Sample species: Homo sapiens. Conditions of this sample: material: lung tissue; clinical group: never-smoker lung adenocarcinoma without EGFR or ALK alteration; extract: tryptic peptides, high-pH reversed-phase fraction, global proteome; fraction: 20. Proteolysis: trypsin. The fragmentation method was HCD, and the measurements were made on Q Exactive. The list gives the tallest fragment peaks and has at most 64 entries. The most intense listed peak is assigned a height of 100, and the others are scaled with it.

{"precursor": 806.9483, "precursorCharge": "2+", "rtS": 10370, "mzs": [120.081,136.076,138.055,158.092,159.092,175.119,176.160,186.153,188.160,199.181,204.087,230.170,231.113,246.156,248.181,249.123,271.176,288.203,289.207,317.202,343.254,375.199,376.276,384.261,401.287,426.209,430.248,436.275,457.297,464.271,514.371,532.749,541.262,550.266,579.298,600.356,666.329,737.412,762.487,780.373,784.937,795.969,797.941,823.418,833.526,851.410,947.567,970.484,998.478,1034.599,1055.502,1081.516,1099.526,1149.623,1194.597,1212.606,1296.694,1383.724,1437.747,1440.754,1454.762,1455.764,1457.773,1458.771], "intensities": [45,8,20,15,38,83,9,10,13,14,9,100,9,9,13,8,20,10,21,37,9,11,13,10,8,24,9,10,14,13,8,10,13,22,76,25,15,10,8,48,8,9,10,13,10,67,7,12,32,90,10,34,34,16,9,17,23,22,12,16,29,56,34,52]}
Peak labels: 175.119 = y1 +R; 288.203 = y2 +L; 401.287 = y3 +L; 514.371 = y4 +L; 762.487 = y6 +FT; 833.526 = y7 +A; 947.567 = y8 +N; 1034.599 = y9 +S; 1149.623 = y10 +D; 1296.694 = y11 +F; 317.202 = b1 +[TMT6plex]-S; 464.271 = b2 +F; 579.298 = b3 +D; 666.329 = b4 +S; 780.373 = b5 +N; 851.410 = b6 +A; 998.478 = b7 +F; 1099.526 = b8 +T; 1212.606 = b9 +L; 158.092 = y1-NH3; 271.176 = y2-NH3; 384.261 = y3-NH3; 1081.516 = b8-H2O; 1194.597 = b9-H2O; 289.207 = a1; 436.275 = a2; 823.418 = a6; 970.484 = a7; 797.941 = p-H2O^2; 231.113 = internal FT-H2O; 249.123 = internal FT; 120.081 = F immonium; 230.170 = whole tag
Possible peptides:
* [TMT6plex]-SFDSNAFTLLLR [0.99]
Monoisotopic mass: 1611.8823 Da; Matched intensity: 62%; Bonds covered: 11 of 11; Species: Homo sapiens; Neutral mass: 1611.882 Da